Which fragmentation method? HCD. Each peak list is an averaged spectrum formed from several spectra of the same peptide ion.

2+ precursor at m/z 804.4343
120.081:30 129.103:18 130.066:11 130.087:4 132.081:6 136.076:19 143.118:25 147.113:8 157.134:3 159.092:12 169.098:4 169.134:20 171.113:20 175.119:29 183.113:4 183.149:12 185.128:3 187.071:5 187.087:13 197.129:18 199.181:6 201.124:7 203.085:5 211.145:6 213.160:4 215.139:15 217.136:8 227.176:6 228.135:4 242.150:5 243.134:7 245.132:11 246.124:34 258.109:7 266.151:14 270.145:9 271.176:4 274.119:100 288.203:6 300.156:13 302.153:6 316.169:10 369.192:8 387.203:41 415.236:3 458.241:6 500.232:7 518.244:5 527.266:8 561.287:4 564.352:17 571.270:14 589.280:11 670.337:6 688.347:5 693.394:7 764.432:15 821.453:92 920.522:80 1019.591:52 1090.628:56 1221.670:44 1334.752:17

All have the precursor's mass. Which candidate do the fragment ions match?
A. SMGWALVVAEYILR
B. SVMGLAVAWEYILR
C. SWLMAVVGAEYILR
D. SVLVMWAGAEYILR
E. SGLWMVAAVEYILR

The peptide is SWLMAVVGAEYILR (C).

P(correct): 99%
Ions assigned: y1 175.119, y2 288.203, y4 564.352, y5 693.394, y6 764.432, y7 821.453, y8 920.522, y9 1019.591, y10 1090.628, y11 1221.670, y12 1334.752, b2 274.119, b3 387.203, b4 518.244, b5 589.280, b6 688.347, y2-NH3 271.176, b3-H2O 369.192, b4-H2O 500.232, b5-H2O 571.270, b6-H2O 670.337, a2 246.124, a5 561.287, internal AV-CO 143.118, internal AV 171.113, internal IL-CO 199.181, internal MA 203.085, internal LM-CO 217.136, internal IL 227.176, internal VGA 228.135, internal LM 245.132, internal GAE 258.109, internal MAV 302.153, internal LMA 316.169, internal LMAV 415.236, imm(Y) 136.076, imm(W) 159.092